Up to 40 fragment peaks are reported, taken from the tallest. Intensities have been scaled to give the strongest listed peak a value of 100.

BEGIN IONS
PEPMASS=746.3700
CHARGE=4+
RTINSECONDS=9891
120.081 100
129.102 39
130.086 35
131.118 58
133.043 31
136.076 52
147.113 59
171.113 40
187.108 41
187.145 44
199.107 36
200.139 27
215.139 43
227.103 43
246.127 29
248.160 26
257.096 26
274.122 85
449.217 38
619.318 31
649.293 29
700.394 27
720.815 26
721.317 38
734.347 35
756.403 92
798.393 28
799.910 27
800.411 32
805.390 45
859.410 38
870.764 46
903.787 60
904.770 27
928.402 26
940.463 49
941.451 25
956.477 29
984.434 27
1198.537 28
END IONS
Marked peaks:
147.113,y1 +K
248.160,y2 +T
700.394,y6
756.403,y13(2+)
799.910,y14(2+) +S
956.477,y17(2+) +PTN[Deamidated]
870.764,y23(3+)
903.787,y24(3+) +V
274.122,b2 +IC[Carbamidomethyl]
129.102,y1-H2O
130.086,y1-NH3
246.127,a2
133.043,Imm-C(cam)
800.411,y14(2+)+i
Proposed sequence: IC[Carbamidomethyl]VGC[Carbamidomethyl]PRDIPTN[Deamidated]SPELEETLTHTITK, probability 90%
Elemental formula: C126H208N34O45S2
Mass error: +1.2 ppm
Intensity explained: 38%
Organism: Homo sapiens
Observed mass: 2981.451 Da

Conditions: The sample originates from Homo sapiens. The sample: material: colorectal tissue, microdissected cells (FFPE); clinical group: cancer. Protease used: trypsin. Fragmentation was done with HCD.